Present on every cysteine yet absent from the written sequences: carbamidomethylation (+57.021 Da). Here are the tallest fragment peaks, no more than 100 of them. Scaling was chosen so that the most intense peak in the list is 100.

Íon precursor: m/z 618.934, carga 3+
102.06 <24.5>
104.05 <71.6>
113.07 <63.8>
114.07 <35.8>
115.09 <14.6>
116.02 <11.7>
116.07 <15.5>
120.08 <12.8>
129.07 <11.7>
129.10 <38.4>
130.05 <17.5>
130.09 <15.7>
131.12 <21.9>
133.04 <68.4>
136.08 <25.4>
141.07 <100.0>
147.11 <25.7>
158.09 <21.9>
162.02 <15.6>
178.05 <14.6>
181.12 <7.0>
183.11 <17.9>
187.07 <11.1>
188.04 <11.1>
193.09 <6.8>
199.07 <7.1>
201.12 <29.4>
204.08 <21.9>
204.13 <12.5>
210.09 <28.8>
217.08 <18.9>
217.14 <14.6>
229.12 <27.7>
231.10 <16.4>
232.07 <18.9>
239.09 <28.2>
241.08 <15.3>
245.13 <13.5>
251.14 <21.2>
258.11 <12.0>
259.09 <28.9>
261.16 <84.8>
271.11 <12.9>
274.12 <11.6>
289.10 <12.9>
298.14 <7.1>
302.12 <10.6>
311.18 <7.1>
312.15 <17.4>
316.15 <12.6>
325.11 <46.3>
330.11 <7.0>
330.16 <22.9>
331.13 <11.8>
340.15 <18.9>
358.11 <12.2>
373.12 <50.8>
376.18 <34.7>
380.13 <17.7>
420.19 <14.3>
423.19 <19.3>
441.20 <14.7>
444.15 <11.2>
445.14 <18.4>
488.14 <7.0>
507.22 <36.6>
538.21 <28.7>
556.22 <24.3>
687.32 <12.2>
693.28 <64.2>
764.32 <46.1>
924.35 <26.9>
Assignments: y1 +K (147.11) | y2 +G (204.13) | y3 +G (261.16) | y4 +D (376.18) | y5 +M (507.22) | y7 +GE (693.28) | y8 +A (764.32) | y9 +C (924.35) | b2 +EE (259.09) | b6 (687.32) | y1-H2O (129.10) | y1-NH3 (130.09) | b2-H2O (241.08) | b3-H2O (340.15) | b4-H2O (441.20) | b5-H2O (556.22) | a1 (102.06) | a2 (231.10) | a3 (330.16) | internal-AGE (258.11) | internal-CAG (289.10) | internal-VTD-H2O (298.14) | internal-VTD (316.15) | immonium M (104.05) | immonium C(cam) (133.04)
Best candidate: EEVTDLMLCAGEMDGGK (near certain)
PTMs: only the fixed ones
Calculated mass: 1853.7845 Da
Bonds covered: 10 of 16
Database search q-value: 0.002
Measured neutral mass: 1853.780 Da
Order not fixed by the main ion series: V3-L6, M7-L8, G11-E12

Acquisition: Source organism: Rattus norvegicus. Experimental condition: method: nanoLC-MS/MS, data-dependent acquisition, label-free. Digestion was done with trypsin.